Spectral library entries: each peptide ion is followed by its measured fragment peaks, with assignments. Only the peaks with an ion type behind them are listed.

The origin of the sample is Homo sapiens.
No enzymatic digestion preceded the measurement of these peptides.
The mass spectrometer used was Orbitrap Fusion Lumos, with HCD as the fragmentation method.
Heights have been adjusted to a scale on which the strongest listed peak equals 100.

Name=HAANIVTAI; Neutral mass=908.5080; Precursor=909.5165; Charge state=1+
Ion m/z,intensity,Annotation
110.071,46,immonium H
181.108,21,a2
209.103,100,b2
257.124,13,internal-AAN
280.140,32,b3
299.171,27,internal-ANI
370.209,12,internal-AANI
394.184,88,b4
479.272,56,a5
507.266,87,b5
578.342,22,a6
606.334,51,b6
//
Conf.: 0.95

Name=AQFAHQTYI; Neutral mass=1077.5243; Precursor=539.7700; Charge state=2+
Ion m/z,intensity,Annotation
110.071,7,immonium H
120.081,9,immonium F
132.102,34,y1
136.076,100,immonium Y
183.077,42,b2-NH3
200.103,67,b2
266.125,13,internal-HQ
295.165,26,y2
337.160,6,internal-AHQ
347.171,7,b3
349.162,5,internal-HQT-H2O
356.172,16,internal-FAH
367.174,6,internal-HQT
383.685,8,b7-H2O^2
392.691,5,b7^2
418.205,6,b4
438.209,5,internal-AHQT
484.230,21,internal-QFAH
527.272,5,a5
555.267,16,b5
661.332,15,y5
683.326,26,b6
732.370,8,y6
756.379,5,a7
766.364,38,b7-H2O
784.375,66,b7
861.425,13,y7-H2O
879.436,38,y7
919.443,9,a8
929.426,17,b8-H2O
947.438,27,b8
990.466,5,y8-NH3
//
Conf.: 0.99

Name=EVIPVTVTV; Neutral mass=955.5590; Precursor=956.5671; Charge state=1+
Ion m/z,intensity,Annotation
201.123,30,a2
219.134,32,y2
229.118,38,b2
280.165,85,internal-PVT-H2O
284.160,6,internal-TVT-H2O
298.176,100,internal-PVT
300.192,3,y3-H2O
302.171,12,internal-TVT
310.213,8,internal-VIP
342.203,11,b3
397.245,45,internal-PVTV
401.240,11,y4-H2O
411.260,9,a4
419.250,7,y4
439.255,12,b4
498.292,31,internal-PVTVT
597.362,17,y6-H2O
611.377,3,a6
615.371,55,y6
621.362,8,b6-H2O
639.372,7,b6
720.426,4,b7-H2O
728.454,5,y7
//
Conf.: 0.98

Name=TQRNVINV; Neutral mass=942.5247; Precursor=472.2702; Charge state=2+
Ion m/z,intensity,Annotation
118.086,8,y1
214.119,7,y2-H2O
215.103,34,y2-NH3
228.134,7,internal-IN
230.113,4,b2
232.129,38,y2
250.633,3,b4^2
291.652,3,b5-NH3^2
300.167,21,b5^2
356.709,3,b6^2
386.215,5,b3
405.217,4,b7-NH3^2
413.731,2,b7^2
500.258,22,b4
571.332,28,a5
581.316,4,b5-H2O
582.299,6,b5-NH3
599.326,100,b5
684.416,49,a6
695.386,3,b6-NH3
712.411,98,b6
798.459,3,a7
809.429,3,b7-NH3
826.454,29,b7
//
Conf.: 0.99

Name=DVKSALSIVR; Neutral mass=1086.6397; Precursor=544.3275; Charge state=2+
Ion m/z,intensity,Annotation
173.129,2,internal-LS-CO
175.119,6,y1
187.108,19,a2
201.124,3,internal-LS
215.103,5,b2
228.171,3,internal-VK
325.187,2,b3-H2O
343.197,3,b3
387.269,2,y3
412.219,2,b4-H2O
428.274,5,y8-H2O^2
428.767,6,y8-NH3^2
430.229,5,b4
437.280,52,y8^2
474.304,11,y4
477.808,3,y9-H2O^2
486.814,14,y9^2
501.269,2,b5
535.325,4,prec-H2O^2
535.820,5,prec-NH3^2
587.388,15,y5
658.426,26,y6
727.446,4,y7-H2O
745.457,100,y7
873.552,24,y8
//
Conf.: 0.99

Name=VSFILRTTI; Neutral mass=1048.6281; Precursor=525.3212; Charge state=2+
Ion m/z,intensity,Annotation
120.081,100,immonium F
132.102,7,y1
159.113,29,a2
169.097,9,b2-H2O
187.108,26,b2
316.166,27,b3-H2O
334.178,7,b3
490.299,19,y4
603.383,99,y5
716.468,73,y6
817.491,7,b7
863.536,97,y7
932.560,12,y8-H2O
950.567,83,y8
//
Conf.: 0.99